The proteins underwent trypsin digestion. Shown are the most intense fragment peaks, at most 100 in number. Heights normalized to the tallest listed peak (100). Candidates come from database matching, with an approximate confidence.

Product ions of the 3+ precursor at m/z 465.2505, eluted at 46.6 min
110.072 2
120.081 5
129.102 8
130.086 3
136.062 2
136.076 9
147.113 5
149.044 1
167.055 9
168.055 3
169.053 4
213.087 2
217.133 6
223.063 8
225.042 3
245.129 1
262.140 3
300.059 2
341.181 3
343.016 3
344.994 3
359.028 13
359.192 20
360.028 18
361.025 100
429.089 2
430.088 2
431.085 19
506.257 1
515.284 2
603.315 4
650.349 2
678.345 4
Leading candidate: KGSIEYIPFPDK 99%
Mods: none | Molecular formula: C66H100N14O19 | Precursor error: +0.5 ppm | Precursor neutral mass: 1392.730 Da | Order not shown by the fragments: K1-E5
Assignments:
- imm(F), 120.081
- y1-H2O, 129.102
- y1-NH3, 130.086
- imm(Y), 136.076
- y1, 147.113
- y2, 262.140
- y3-H2O, 341.181
- y3, 359.192
- y4, 506.257
- b5, 515.284
- y5, 603.315
- a6, 650.349
- b6, 678.345